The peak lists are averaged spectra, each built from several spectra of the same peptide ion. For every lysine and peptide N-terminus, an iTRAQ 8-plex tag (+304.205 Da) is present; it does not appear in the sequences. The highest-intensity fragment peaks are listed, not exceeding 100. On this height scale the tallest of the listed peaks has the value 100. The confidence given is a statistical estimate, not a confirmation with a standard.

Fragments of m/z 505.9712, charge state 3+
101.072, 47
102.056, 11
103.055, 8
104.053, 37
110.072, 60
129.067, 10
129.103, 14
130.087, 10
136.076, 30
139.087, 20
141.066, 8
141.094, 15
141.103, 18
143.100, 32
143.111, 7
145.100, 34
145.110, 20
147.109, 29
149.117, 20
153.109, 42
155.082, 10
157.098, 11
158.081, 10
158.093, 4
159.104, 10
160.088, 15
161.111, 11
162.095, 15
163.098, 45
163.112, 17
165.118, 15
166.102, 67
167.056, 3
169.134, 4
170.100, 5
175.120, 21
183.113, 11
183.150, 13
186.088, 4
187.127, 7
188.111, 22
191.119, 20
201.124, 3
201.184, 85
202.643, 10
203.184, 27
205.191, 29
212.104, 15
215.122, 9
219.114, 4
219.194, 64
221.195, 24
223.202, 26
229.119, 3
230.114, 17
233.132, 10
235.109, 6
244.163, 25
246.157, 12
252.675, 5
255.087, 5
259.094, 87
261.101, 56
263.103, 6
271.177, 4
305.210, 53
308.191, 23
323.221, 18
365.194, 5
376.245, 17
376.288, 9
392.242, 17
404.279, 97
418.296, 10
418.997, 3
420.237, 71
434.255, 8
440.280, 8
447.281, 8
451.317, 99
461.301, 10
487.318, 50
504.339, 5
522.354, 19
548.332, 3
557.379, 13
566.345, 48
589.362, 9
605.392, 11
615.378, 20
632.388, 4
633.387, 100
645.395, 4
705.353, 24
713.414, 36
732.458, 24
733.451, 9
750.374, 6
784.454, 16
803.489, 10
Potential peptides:
1. VTQVAFDK (99%)
Formula: C55[13C]14H114N16[15N]2O19
Calculated monoisotopic mass: 1514.8918 Da
Protein: Zinc/cadmium/lead-transporting P-type ATPase (zntA, P37617)
Position in protein: 430-437
Matched peaks:
451.317	y1
566.345	y2
713.414	y3
784.454	y4
404.279	b1
633.387	b3
732.458	b4
803.489	b5
548.332	y2-H2O
487.318	b2-H2O
615.378	b3-H2O
376.288	a1
605.392	a3
101.072	Imm-Q
305.210	cleaved tag
733.451	b4 isotope

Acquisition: Material from Escherichia coli was analysed. The fragments were produced by HCD.